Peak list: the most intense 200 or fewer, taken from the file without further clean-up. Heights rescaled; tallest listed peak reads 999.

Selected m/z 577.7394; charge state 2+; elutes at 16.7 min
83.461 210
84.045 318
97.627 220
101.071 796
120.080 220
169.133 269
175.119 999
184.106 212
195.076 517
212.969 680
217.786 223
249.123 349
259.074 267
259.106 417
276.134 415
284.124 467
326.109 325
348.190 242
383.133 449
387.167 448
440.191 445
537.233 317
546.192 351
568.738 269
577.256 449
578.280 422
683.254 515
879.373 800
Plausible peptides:
- QM[Oxidation]PVHYGC[Trioxidation]R (90%)
Mods: oxidation on M2 and trioxidation on C8
Chemical formula: C46H71N15O16S2
Precursor mass error: -0.2 ppm
Neutral mass: 1153.464 Da
Marked peaks:
y1	175.12
y7	879.37
a1	101.07
y5	683.25
y3	383.13
y7++	440.19
y4	546.19
y2	326.11
immonium Q-NH3	84.05
precursor-H2O++	568.74
b2-NH3	259.07

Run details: The sample derives from Bos taurus. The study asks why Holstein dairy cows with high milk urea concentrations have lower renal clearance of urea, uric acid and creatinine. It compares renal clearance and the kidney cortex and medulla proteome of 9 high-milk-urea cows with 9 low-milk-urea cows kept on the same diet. Sample details: strain: German Holstein; material: kidney cortex and medulla; medium: total mixed ration, 15% crude protein. Digestion protease: trypsin. The mass spectrometer was Q Exactive HF.